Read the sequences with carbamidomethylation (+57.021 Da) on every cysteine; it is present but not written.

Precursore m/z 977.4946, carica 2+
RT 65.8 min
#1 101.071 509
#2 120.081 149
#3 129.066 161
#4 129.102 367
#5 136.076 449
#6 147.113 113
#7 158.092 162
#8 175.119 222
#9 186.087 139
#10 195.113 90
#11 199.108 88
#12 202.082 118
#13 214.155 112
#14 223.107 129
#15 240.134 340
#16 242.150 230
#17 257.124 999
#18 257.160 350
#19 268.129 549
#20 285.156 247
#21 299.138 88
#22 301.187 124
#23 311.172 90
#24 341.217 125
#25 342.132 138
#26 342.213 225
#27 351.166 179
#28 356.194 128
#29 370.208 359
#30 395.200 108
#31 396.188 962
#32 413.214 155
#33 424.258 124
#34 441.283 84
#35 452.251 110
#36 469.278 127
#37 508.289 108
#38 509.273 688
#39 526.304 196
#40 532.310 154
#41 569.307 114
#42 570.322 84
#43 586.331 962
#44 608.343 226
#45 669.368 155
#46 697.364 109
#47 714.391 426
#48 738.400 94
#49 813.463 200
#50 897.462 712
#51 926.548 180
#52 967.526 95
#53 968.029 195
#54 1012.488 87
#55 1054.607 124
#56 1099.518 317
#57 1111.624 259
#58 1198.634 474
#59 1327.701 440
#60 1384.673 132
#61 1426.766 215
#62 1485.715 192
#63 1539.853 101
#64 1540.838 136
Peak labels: 147.11 [y1 +K]; 532.31 [y5]; 669.37 [y6 +H]; 897.46 [y8 +PM]; 1012.49 [y9 +D]; 1099.52 [y10 +S]; 1384.67 [y12 +WV]; 1485.72 [y13 +T]; 129.07 [b2 +AG]; 257.12 [b3 +Q]; 370.21 [b4 +I]; 469.28 [b5 +V]; 570.32 [b6 +T]; 129.10 [y1-H2O]; 452.25 [b5-NH3]; 738.40 [b7-H2O]; 101.07 [a2]; 342.21 [a4]; 441.28 [a5]; 341.22 [int. QIV]
Leading candidate: AGQIVTWVSDPMHGNTIK
ID confidence: very high, 99%
Mods: none
Chemical formula: C86H136N24O26S
Theoretical neutral mass: 1952.9778 Da
Error: -1.6 ppm
Matched intensity: 32%
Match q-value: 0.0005
Order taken from the database: A1-G2, W7-V8, P11-M12, G14-I17

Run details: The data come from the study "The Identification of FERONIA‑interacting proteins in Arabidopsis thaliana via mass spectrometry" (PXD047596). Species sampled: Arabidopsis thaliana. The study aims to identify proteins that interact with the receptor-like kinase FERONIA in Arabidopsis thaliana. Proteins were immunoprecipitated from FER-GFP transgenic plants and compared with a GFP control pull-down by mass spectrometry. Protease for the digest: trypsin. The mass spectrometer used was Q Exactive HF-X, with HCD as the fragmentation method.